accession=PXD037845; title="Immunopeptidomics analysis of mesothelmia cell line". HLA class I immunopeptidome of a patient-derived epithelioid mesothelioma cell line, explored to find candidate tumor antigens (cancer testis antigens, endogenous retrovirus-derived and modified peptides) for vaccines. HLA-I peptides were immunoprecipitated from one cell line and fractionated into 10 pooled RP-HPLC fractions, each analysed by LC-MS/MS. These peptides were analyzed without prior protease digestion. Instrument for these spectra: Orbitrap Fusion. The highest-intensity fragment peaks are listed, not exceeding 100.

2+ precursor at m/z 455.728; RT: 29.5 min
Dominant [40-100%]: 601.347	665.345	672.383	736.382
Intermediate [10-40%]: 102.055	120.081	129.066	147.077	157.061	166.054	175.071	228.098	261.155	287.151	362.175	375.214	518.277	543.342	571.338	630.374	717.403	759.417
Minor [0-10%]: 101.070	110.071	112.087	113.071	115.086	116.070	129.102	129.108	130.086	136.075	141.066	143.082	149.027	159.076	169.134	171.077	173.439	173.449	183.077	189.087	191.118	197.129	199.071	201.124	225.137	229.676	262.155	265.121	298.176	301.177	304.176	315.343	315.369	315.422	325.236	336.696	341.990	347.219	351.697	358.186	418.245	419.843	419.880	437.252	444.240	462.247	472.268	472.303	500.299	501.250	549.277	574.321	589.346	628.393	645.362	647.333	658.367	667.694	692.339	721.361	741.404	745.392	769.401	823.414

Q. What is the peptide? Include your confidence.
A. SSAFRPVM[Oxidation], confident, 99%

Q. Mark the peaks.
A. y1-CH4SO at 102.06, R-NH3 immonium at 112.09, F immonium at 120.08, a2 at 147.08, b2-H2O at 157.06, y1 at 166.05, b2 at 175.07, y2-CH4SO at 201.12, b3-H2O at 228.10, y2 at 265.12, y3-CH4SO at 298.18, y3 at 362.18, int. AFR at 375.21, int. SAFR at 462.25, int. AFRP at 472.27, int. FRPV at 500.30, y4-NH3 at 501.25, y4 at 518.28, b5 at 549.28, y5-CH4SO at 601.35, y5 at 665.35, y6-CH4SO at 672.38, y6 at 736.38, y7-CH4SO at 759.42, y7 at 823.41